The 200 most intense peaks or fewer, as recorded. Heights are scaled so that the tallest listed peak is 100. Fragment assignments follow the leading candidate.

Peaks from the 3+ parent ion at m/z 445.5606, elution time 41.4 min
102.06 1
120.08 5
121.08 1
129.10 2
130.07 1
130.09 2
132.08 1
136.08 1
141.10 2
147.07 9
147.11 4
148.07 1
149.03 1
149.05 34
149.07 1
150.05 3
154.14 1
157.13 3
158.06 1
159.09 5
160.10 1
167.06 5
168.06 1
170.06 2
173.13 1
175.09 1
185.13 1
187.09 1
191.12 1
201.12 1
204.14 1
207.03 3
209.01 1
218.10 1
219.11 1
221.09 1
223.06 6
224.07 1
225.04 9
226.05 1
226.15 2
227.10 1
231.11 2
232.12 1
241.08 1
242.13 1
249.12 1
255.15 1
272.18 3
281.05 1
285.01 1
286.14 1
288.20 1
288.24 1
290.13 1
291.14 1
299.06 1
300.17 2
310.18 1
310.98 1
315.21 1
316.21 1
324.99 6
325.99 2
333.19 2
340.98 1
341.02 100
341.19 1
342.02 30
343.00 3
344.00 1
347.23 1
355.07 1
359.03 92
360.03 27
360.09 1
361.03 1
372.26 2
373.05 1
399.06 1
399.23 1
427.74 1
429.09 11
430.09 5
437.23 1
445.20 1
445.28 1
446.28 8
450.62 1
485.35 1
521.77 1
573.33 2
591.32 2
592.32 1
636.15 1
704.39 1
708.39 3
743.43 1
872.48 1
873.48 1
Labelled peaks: 147.11 -> y1+ +K; 372.26 -> y3+ +PK; 485.35 -> y4+ +L; 743.43 -> y6+ +EE; 872.48 -> y7+ +E; 129.10 -> y1-H2O+; 130.09 -> y1-NH3+; 427.74 -> y7-H2O++; 102.06 -> a1+; 249.12 -> a2+; 120.08 -> imm F; 159.09 -> imm W; 121.08 -> imm F M+1; 160.10 -> imm W M+1
Plausible peptides:
1) EFWEEELPKK: possible

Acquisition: The sample derives from Saccharomyces cerevisiae. Recorded for this sample: material: mitochondria; genotype: fmp40 deletion; method: Orbitrap Exploris 480, DDA positive mode. The digesting enzyme was trypsin. Frag. method: HCD.